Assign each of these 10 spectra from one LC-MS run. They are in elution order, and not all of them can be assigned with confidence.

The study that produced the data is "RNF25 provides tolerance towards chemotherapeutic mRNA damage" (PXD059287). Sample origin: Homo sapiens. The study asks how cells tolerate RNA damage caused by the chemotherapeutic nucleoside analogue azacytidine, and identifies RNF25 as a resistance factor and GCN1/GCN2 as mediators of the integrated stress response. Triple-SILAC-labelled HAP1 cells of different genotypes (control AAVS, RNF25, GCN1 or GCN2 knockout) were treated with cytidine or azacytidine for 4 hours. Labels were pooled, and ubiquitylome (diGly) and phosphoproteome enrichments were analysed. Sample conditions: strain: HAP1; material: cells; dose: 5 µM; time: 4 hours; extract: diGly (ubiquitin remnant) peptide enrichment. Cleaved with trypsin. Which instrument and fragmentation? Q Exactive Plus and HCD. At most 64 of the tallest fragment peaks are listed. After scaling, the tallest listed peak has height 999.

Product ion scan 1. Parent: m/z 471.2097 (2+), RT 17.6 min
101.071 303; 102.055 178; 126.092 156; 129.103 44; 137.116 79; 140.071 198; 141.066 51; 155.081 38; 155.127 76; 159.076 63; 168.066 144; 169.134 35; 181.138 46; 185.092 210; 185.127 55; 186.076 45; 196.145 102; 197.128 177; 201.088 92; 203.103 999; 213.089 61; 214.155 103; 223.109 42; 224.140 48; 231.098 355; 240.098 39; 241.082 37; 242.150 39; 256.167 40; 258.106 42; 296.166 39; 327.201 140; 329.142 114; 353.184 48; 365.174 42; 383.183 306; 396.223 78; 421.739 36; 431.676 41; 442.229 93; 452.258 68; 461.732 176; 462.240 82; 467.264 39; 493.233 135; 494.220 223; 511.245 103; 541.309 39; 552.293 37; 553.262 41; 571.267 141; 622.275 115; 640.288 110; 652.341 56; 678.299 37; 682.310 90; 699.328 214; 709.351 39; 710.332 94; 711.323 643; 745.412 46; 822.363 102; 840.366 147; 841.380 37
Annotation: 155.127 = y1+ +K[+8.0142]; 383.183 = y2+ +C[+125.0477]; 511.245 = y3+ +Q; 640.288 = y4+ +E; 711.323 = y5+ +A; 840.366 = y6+ +E; 231.098 = b2+ +TE; 137.116 = y1-H2O+; 365.174 = y2-H2O+; 493.233 = y3-H2O+; 494.220 = y3-NH3+; 622.275 = y4-H2O+; 822.363 = y6-H2O+; 213.089 = b2-H2O+; 203.103 = a2+; 201.088 = int(EA); 240.098 = int(EQ-H2O); 258.106 = int(EQ); 101.071 = imm Q; 102.055 = imm E
Likeliest peptide: TEAEQC[+125.0477]K[+8.0142]
Probability: 0.90

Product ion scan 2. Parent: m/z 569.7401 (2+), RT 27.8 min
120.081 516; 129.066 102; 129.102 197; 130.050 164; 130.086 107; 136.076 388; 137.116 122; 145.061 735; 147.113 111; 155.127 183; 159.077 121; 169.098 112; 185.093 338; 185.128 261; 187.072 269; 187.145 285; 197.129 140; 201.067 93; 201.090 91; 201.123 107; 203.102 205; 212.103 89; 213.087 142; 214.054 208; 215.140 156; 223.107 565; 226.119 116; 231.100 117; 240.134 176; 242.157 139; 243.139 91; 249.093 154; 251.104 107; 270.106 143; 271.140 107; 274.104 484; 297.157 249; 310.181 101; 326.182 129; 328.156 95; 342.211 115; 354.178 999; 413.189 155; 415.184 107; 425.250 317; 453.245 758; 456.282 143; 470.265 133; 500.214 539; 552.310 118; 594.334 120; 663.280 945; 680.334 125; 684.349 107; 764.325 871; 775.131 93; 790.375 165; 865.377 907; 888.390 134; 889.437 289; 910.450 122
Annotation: 185.128 = y1+ +R[+10.0083]; 413.189 = y2+ +C[+125.0477]; 500.214 = y3+ +S; 663.280 = y4+ +Y; 764.325 = y5+ +T; 865.377 = y6+ +T; 145.061 = b2+ +SG; 274.104 = b3+ +E; 136.076 = imm Y
Likeliest peptide: SGETTYSC[+125.0477]R[+10.0083]
Probability: 0.90

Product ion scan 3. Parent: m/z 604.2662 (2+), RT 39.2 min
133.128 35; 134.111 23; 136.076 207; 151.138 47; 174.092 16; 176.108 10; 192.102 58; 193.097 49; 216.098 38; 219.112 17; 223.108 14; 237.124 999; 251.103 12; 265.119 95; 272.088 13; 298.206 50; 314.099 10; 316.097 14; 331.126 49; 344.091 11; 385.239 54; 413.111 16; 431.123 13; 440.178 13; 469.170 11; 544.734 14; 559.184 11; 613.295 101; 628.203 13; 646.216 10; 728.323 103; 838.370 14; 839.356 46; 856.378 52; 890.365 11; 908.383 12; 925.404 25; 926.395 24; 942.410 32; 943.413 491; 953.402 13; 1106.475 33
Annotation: 151.138 = y1+ +K[+4.0251]; 298.206 = y2+ +F; 385.239 = y3+ +S; 613.295 = y4+ +C[+125.0477]; 728.323 = y5+ +D; 856.378 = y6+ +Q; 943.413 = y7+ +S; 1106.475 = y8+ +Y; 265.119 = b2+ +TY; 133.128 = y1-H2O+; 134.111 = y1-NH3+; 838.370 = y6-H2O+; 839.356 = y6-NH3+; 925.404 = y7-H2O+; 926.395 = y7-NH3+; 544.734 = y8-H2O++; 237.124 = a2+; 216.098 = int(SQ); 223.108 = int(YS-CO); 251.103 = int(YS); 316.097 = int(C[+125.0477]S); 331.126 = int(SQD); 344.091 = int(DC[+125.0477]); 413.111 = int(DC[+125.0477]S-H2O); 431.123 = int(DC[+125.0477]S); 559.184 = int(SQDC[+125.0477]); 136.076 = imm Y
Likeliest peptide: TYSQDC[+125.0477]SFK[+4.0251]
Probability: 0.90

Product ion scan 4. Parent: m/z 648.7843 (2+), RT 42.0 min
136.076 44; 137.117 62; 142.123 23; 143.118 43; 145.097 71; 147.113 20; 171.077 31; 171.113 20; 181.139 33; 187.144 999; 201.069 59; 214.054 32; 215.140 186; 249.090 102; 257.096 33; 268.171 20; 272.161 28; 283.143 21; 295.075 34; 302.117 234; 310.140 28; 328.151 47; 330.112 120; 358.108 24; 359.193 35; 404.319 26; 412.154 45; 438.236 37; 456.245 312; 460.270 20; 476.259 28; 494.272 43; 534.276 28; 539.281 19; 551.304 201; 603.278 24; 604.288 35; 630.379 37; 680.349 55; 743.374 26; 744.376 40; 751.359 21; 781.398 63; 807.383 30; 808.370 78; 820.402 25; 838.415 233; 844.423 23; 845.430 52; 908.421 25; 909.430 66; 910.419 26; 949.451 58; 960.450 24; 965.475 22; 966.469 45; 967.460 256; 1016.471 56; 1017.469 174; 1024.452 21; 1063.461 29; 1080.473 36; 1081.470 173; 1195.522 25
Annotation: 181.139 = y1+ +R[+6.0201]; 268.171 = y2+ +S; 551.304 = y4+ +PW; 680.349 = y5+ +E; 781.398 = y6+ +T; 838.415 = y7+ +G; 967.460 = y8+ +E; 1195.522 = y9+ +C[+125.0477]; 330.112 = b2+ +TC[+125.0477]; 534.276 = y4-NH3+; 820.402 = y7-H2O+; 949.451 = y8-H2O+; 302.117 = a2+; 310.140 = int(TEP-H2O); 328.151 = int(TEP)
Likeliest peptide: TC[+125.0477]EGTEPWSR[+6.0201]
Probability: 0.90

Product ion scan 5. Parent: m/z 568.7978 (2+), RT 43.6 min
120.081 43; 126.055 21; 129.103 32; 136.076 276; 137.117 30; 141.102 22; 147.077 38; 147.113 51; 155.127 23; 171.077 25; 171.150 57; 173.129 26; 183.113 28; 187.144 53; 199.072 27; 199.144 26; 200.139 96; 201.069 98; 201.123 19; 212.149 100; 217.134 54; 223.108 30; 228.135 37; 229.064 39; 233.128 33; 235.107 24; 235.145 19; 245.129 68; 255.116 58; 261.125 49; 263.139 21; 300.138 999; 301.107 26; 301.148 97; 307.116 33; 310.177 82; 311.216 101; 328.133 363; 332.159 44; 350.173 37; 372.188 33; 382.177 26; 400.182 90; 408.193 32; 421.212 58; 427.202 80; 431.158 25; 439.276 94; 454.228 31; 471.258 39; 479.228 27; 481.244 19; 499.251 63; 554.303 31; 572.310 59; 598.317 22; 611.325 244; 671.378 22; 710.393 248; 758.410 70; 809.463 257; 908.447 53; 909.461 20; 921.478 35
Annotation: 155.127 = y1+ +K[+8.0142]; 212.149 = y2+ +G; 311.216 = y3+ +V; 439.276 = y5+ +GA; 554.303 = y6+ +D; 611.325 = y7+ +G; 710.393 = y8+ +V; 809.463 = y9+ +V; 328.133 = b2+ +C[+125.0477]V; 427.202 = b3+ +V; 137.117 = y1-H2O+; 201.069 = a1+; 300.138 = a2+; 171.150 = int(VV-CO); 199.144 = int(VV); 228.135 = int(GAV)
Likeliest peptide: C[+125.0477]VVVGDGAVGK[+8.0142]
Probability: 0.90

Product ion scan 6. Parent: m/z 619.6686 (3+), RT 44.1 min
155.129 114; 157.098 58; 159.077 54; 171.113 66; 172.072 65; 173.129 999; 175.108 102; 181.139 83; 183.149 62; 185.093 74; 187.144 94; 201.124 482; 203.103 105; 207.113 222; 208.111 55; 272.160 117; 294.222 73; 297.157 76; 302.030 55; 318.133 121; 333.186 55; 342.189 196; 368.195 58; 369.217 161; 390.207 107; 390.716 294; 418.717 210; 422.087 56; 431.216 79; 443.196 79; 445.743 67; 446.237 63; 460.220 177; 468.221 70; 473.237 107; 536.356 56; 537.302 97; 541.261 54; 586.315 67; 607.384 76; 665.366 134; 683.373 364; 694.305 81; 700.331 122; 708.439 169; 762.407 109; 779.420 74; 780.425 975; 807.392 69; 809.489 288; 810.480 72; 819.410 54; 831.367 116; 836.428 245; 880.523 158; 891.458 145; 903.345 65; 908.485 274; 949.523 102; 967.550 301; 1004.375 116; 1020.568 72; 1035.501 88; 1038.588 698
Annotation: 272.160 = y2+ +SR[Label:13C(6)15N(4)]; 473.237 = y4+ +SN; 586.315 = y5+ +I; 683.373 = y6+ +P; 342.189 = y6++; 780.425 = y7+ +P; 390.716 = y7++; 908.485 = y8+ +Q; 369.217 = b4+; 537.302 = b6+ +PA; 665.366 = b7+ +Q; 779.420 = b8+ +N; 836.428 = b9+ +G; 949.523 = b10+ +I; 368.195 = y3-H2O+; 185.093 = y3-NH3++; 333.186 = y6-H2O++; 762.407 = y7-H2O+; 891.458 = y8-NH3+; 445.743 = y8-H2O++; 446.237 = y8-NH3++; 819.410 = b9-NH3+; 171.113 = a2+; 297.157 = int(PAQ); 468.221 = int(PAQNG)
Likeliest peptide: TPVAPAQNGIQPPISNSR[Label:13C(6)15N(4)]
Probability: 0.98
Precursor error: +3.2 ppm | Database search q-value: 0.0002

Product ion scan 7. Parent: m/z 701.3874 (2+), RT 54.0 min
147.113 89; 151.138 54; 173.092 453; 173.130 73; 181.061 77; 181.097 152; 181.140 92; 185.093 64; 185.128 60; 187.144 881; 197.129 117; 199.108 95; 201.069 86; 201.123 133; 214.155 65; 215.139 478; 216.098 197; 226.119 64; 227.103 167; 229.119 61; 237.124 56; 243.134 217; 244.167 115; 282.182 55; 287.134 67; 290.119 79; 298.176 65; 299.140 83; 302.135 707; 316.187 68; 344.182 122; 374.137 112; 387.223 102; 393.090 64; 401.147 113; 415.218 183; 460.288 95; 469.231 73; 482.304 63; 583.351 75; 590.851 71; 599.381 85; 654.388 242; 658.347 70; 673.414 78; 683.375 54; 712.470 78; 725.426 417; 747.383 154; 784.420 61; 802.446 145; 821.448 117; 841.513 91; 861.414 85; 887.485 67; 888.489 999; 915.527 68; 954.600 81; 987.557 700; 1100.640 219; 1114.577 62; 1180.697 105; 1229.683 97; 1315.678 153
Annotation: 181.140 = y1+ +R[Label:13C(6)]; 482.304 = y4+ +TSL; 583.351 = y5+ +T; 654.388 = y6+ +A; 725.426 = y7+ +A; 888.489 = y8+ +Y; 987.557 = y9+ +V; 1100.640 = y10+ +I; 1229.683 = y11+ +E; 173.092 = b2+ +TA; 302.135 = b3+ +E; 415.218 = b4+ +I; 387.223 = a4+; 173.130 = int(SL-CO); 201.123 = int(SL); 215.139 = int(EI-CO); 243.134 = int(EI)
Likeliest peptide: TAEIVYAATTSLR[Label:13C(6)]
Probability: 0.99
Precursor error: -0.3 ppm | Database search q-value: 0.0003

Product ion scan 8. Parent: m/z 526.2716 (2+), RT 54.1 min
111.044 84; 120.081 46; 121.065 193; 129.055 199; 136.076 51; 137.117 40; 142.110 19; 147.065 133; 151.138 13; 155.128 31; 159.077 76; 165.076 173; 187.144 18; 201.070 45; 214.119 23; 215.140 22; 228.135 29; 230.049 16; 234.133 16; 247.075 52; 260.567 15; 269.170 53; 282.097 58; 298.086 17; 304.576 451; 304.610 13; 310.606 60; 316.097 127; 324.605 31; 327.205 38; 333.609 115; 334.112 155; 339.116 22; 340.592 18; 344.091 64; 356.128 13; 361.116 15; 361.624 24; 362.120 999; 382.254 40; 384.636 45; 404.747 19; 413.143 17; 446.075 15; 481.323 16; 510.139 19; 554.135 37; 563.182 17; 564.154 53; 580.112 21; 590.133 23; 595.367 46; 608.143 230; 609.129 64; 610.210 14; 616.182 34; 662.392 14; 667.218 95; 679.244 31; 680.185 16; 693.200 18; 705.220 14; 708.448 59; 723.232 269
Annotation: 155.128 = y1+ +K[+8.0142]; 269.170 = y2+ +N; 382.254 = y3+ +L; 481.323 = y4+ +V; 595.367 = y5+ +N; 708.448 = y6+ +L; 344.091 = b2+ +DC[+125.0477]; 137.117 = y1-H2O+; 316.097 = a2+
Likeliest peptide: DC[+125.0477]LNVLNK[+8.0142]
Probability: 0.90

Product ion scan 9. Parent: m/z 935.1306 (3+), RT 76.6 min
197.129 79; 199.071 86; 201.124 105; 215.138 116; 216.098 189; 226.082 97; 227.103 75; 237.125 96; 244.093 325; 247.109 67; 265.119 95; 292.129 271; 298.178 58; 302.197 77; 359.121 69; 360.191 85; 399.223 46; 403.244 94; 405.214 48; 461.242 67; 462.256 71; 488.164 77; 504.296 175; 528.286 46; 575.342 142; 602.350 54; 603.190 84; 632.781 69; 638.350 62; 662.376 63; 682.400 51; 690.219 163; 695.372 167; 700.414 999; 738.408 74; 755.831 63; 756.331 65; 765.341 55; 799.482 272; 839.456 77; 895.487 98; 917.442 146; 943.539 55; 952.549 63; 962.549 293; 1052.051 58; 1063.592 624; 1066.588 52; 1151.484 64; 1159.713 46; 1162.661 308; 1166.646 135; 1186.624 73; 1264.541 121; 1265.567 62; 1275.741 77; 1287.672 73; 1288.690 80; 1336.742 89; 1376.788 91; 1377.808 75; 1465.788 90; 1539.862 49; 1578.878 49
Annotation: 602.350 = y5+; 943.539 = y8+ +DLL; 1186.624 = y10+ +NE; 1287.672 = y11+ +T; 528.286 = y9-NH3++
Likeliest peptide: QEDK[GG]DDLDVTELTNEDLLDQLVK with an M+1 precursor
Probability: 0.55

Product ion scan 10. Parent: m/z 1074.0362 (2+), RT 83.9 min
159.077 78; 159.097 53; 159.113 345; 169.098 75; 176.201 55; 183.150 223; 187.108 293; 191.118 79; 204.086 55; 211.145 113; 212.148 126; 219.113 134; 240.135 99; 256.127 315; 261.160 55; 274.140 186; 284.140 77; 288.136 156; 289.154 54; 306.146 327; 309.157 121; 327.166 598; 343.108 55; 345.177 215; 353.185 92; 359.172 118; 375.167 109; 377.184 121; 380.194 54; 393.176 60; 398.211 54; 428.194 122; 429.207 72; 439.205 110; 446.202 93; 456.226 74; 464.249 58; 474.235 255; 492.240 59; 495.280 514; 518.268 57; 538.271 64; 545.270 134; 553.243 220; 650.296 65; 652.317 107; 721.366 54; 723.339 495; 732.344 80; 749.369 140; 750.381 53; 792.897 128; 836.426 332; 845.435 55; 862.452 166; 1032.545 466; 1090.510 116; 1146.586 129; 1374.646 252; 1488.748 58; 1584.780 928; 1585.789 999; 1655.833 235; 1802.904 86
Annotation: 212.148 = y2+ +GK[+8.0142]; 495.280 = y4+ +PW; 723.339 = y5+ +C[+125.0477]; 836.426 = y6+ +L; 1032.545 = y8+ +PV; 1146.586 = y9+ +N; 1374.646 = y10+ +C[+125.0477]; 1584.780 = y12+ +PI; 792.897 = y12++; 1655.833 = y13+ +A; 1802.904 = y14+ +F; 187.108 = b2+ +SV; 274.140 = b3+ +S; 345.177 = b4+ +A; 492.240 = b5+ +F; 169.098 = b2-H2O+; 256.127 = b3-H2O+; 327.166 = b4-H2O+; 474.235 = b5-H2O+; 545.270 = b6-H2O+; 159.113 = a2+; 464.249 = a5+; 159.077 = int(SA); 183.150 = int(PI-CO); 191.118 = int(AF-CO); 211.145 = int(PI); 219.113 = int(AF); 284.140 = int(PW); 288.136 = int(SAF-H2O); 306.146 = int(SAF); 343.108 = int(C[+125.0477]N); 377.184 = int(SAFA); 439.205 = int(PIC[+125.0477]); 538.271 = int(PVLC[+125.0477]); 553.243 = int(PIC[+125.0477]N); 650.296 = int(PIC[+125.0477]NP); 749.369 = int(PIC[+125.0477]NPV); 1585.789 = y12+ isotope
Likeliest peptide: SVSAFAPIC[+125.0477]NPVLC[+125.0477]PWGK[+8.0142]
Probability: 0.90